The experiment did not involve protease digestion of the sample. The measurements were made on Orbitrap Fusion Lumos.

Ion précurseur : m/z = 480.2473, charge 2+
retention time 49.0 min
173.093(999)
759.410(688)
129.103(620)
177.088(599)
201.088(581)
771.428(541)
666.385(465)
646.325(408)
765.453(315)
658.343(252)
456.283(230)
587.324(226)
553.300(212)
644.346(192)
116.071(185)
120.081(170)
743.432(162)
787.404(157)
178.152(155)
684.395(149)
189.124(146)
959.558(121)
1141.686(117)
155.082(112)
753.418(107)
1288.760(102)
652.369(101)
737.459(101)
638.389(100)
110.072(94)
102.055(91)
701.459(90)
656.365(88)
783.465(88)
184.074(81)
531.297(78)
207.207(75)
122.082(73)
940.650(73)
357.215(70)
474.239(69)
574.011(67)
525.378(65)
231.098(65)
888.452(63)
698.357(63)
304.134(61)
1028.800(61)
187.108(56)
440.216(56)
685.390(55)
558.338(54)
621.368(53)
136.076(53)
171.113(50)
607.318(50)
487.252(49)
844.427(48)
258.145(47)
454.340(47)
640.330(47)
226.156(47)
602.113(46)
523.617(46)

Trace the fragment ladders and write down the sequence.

The precursor ion (m/z 480.2473, charge 2+) has a neutral mass of 958.480 Da.

For the y series, read from the C-terminus and start from water plus a proton (19.018):
y1 116.071: +97.053 = P
y2 173.093: +57.022 = G
y3 304.134: +131.041 = M
y5 531.297: +227.163 = maybe K + V; order not shown
y6 646.325: +115.028 = D
y7 759.410: +113.085 = L/I
y8 888.452: +129.042 = E
MH+ - last y ion: 71.04 = A

b ladder as read from the N-terminus, with a proton (1.007) as the base:
b2 201.088: +200.081 = maybe A + E, or C + P; order not shown
b 656.365: +455.277 = residues left unassigned
b 787.404: +131.039 = M
b 844.427: +57.023 = G
What is left from the last b ion to MH+ less water: 97.05 = P

These singly charged ions give only part of the sequence: AELD[227.163 Da]MGP. Leu and Ile weigh the same, so both are written L.

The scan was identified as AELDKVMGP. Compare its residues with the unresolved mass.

- KV: calculated 227.163, observed 227.163
Its calculated mass is 958.479 Da, and the precursor gives 958.480.

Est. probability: 99%
Ions assigned: immonium E at 102.055 | y1 at 116.071 | y2-H2O at 155.082 | y2 at 173.093 | b2 at 201.088 | y3 at 304.134 | internal-LDK at 357.215 | internal-LDKV at 456.283 | internal-DKVM at 474.239 | y5 at 531.297 | y6 at 646.325 | b6 at 656.365 | y7 at 759.410 | b7 at 787.404 | b8 at 844.427 | y8 at 888.452